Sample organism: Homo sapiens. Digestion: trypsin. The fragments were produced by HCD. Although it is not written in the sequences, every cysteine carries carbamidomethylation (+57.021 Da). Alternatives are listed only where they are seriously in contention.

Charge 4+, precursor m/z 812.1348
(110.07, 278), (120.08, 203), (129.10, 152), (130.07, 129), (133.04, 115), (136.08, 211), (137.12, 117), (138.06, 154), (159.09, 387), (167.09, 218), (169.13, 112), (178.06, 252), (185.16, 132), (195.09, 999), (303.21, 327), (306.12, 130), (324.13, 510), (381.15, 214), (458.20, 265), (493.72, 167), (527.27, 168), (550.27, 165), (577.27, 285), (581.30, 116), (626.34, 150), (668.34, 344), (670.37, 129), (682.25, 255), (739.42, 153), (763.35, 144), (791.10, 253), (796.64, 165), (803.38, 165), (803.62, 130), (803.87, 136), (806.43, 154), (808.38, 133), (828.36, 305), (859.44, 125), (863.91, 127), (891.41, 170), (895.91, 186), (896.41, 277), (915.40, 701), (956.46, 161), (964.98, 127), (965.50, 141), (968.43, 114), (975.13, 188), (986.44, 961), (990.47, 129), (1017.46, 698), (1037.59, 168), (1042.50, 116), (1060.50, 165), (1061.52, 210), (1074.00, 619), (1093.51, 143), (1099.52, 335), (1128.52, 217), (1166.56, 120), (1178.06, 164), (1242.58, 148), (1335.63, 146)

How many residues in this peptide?
28 residues long.

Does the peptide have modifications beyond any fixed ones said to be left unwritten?
Yes. On the peptide: oxidation on M15.

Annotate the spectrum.
ion	m/z
y2 +RK	303.21
y4 +YD	581.30
y5 +S	668.34
y6 +C	828.36
y7 +S	915.40
y7^2+	458.20
y8 +A	986.44
y8^2+	493.72
y9 +L	1099.52
y9^2+	550.27
y15^2+	895.91
y19^2+	1128.52
y20^2+ +V	1178.06
b2 +GH	195.09
b3 +E	324.13
b4 +G	381.15
b6 +PV	577.27
b7 +W	763.35
b8 +Q	891.41
b10 +VA	1061.52
b18^2+	1017.46
b19^2+ +I	1074.00
y1-18	129.10
y8-18	968.43
y15-64^2+	863.91
b3-18	306.12
a2	167.09
Imm-H	110.07
Imm-C(cam)	133.04
Imm-Y	136.08
Imm-W	159.09
y15^2+ iso1	896.41

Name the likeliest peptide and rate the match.
GHEGPVWQVAWAHPM[+15.9949]YGNILASCSYDRK (99%)

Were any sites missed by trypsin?
1, namely after R27.